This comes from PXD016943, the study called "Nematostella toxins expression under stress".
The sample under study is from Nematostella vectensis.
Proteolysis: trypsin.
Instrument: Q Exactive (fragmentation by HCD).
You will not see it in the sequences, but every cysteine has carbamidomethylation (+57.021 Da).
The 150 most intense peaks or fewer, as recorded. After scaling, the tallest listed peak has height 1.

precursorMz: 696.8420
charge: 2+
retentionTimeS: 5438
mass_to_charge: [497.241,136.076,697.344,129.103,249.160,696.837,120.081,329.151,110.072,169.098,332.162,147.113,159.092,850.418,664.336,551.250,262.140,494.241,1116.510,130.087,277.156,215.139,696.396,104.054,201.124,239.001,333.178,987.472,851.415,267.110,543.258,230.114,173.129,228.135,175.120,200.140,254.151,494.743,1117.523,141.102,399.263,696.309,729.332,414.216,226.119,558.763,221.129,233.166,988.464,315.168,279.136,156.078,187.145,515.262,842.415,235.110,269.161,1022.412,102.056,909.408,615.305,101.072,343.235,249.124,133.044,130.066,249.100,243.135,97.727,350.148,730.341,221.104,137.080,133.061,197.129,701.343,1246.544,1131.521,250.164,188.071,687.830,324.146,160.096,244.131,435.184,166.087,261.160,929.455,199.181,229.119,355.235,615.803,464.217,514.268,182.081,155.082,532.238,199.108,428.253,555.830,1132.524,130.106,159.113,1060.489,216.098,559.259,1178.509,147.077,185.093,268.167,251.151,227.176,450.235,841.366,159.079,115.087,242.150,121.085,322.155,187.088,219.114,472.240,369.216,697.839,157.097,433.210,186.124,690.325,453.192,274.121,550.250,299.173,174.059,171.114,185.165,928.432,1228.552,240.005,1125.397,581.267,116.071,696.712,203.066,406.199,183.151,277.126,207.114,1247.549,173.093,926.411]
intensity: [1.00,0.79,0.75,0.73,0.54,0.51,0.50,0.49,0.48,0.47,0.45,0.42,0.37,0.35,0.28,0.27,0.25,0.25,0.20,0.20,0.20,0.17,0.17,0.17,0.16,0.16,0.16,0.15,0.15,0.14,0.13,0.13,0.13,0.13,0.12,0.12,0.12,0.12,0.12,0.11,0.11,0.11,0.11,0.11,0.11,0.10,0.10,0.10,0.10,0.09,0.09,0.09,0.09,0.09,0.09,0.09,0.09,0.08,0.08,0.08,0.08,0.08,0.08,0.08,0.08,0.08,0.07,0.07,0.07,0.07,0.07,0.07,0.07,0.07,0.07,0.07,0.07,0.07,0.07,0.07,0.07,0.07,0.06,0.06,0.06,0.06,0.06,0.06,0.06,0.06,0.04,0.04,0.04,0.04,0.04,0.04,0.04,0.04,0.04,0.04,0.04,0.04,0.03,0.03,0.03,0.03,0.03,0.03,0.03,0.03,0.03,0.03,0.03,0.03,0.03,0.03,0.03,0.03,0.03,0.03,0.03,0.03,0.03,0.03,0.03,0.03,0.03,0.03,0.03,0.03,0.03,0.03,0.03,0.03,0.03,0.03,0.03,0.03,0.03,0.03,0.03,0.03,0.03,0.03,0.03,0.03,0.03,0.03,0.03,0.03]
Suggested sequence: YLEHWLSMADK (99%)
Theoretical neutral mass: 1391.6544 Da | Mass error: +10.8 ppm | Measured neutral mass: 1391.669 Da | Order not fixed by the main ion series: none
Assigned peaks:
136.08 immonium Y
697.34 precursor++ M+1
129.10 y1-H2O+
249.16 a2+
696.84 precursor++
110.07 immonium H
332.16 int LSM
147.11 y1+
159.09 immonium W
850.42 y7+
664.34 y6+
551.25 y5+
262.14 y2+
494.24 y8++
1116.51 y9+
130.09 y1-NH3+
277.16 b2+
215.14 int LE-CO
104.05 immonium M
201.12 int LS
333.18 y3+
987.47 y8+
851.42 y7+ M+1
267.11 int EH
543.26 b4+
173.13 int LS-CO
494.74 y8++ M+1
1117.52 y9+ M+1
729.33 b5+
558.76 y9++
315.17 y3-H2O+
515.26 a4+
842.42 b6+
102.06 immonium E
615.31 y10++
249.10 int EH-H2O
243.14 int LE
730.34 b5+ M+1
137.08 immonium Y M+1
701.34 a5+
1246.54 b10+
1131.52 b9+
250.16 a2+ M+1
687.83 precursor-H2O++
324.15 int HW
160.10 immonium W M+1
244.13 y2-H2O+
929.46 b7+
615.80 y10++ M+1
464.22 y4+
1132.52 b9+ M+1
130.11 y1-H2O+ M+1
1060.49 b8+
697.84 precursor++ M+2
453.19 int EHW
550.25 y9-NH3++
1228.55 b10-H2O+
406.20 b3+
1247.55 b10+ M+1